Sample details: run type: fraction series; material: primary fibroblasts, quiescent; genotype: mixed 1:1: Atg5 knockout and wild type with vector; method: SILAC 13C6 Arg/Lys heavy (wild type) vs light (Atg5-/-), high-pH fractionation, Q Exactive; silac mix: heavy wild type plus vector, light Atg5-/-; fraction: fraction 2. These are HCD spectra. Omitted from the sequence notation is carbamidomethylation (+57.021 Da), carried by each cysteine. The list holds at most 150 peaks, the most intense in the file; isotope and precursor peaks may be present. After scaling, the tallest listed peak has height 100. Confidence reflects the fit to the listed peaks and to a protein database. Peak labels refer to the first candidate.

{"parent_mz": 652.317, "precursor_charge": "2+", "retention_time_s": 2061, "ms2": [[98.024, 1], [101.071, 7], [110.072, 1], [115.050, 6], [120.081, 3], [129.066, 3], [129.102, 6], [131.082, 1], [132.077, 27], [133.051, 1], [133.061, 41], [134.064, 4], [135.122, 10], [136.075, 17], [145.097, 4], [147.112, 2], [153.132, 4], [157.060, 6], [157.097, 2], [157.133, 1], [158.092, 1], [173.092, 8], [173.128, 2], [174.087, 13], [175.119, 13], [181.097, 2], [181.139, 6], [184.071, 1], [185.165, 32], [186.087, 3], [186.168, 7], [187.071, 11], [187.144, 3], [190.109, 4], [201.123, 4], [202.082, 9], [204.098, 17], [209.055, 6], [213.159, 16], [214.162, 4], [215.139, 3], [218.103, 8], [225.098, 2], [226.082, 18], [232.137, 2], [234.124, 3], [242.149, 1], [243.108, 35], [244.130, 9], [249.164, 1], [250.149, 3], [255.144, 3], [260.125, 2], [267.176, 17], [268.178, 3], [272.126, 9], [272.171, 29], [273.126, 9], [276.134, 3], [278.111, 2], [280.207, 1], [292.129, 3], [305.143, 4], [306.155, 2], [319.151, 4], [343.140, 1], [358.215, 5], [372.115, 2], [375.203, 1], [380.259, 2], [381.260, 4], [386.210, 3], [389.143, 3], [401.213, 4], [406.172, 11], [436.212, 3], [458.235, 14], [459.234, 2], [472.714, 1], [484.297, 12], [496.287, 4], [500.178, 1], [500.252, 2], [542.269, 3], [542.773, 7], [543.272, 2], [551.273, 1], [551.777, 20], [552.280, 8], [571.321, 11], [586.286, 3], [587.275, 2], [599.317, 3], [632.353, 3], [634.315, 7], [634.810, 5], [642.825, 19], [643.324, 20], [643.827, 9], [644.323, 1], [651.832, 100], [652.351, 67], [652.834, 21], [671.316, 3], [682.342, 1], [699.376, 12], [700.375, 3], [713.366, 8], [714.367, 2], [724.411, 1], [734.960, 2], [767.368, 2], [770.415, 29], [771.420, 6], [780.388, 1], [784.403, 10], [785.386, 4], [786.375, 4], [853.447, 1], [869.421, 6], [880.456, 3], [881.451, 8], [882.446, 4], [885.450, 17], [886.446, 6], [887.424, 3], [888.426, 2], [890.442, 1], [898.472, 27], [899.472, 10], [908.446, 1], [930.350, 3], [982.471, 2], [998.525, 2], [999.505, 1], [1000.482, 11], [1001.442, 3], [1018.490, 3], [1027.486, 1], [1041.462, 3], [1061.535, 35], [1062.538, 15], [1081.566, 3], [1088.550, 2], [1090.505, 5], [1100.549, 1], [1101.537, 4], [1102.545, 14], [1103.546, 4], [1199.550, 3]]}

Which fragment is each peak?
[(101.071, "immonium Q"), (136.075, "immonium Y"), (158.092, "y1-NH3"), (175.119, "y1"), (225.098, "b2-H2O"), (226.082, "b2-NH3"), (243.108, "b2"), (255.144, "y2-NH3"), (272.171, "y2"), (389.143, "b3-NH3"), (401.213, "y3"), (406.172, "b3"), (458.235, "y4"), (571.321, "y5"), (699.376, "y6"), (700.375, "y6 isotope"), (770.415, "y7"), (771.420, "y7 isotope"), (880.456, "y8-H2O"), (881.451, "y8-NH3"), (898.472, "y8"), (899.472, "y8 isotope"), (1061.535, "y9"), (1062.538, "y9 isotope")]

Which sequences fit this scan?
{"NQYQAQLGEPR": "90%"}

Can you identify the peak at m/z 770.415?
That's y7 at m/z 770.415, in other words the last 7 residues (AQLGEPR), charge 1+.

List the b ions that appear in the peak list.
b2 and b3.

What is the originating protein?
Prolyl 3-hydroxylase 3 (P3H3, Q8IVL6), residues 357 to 367.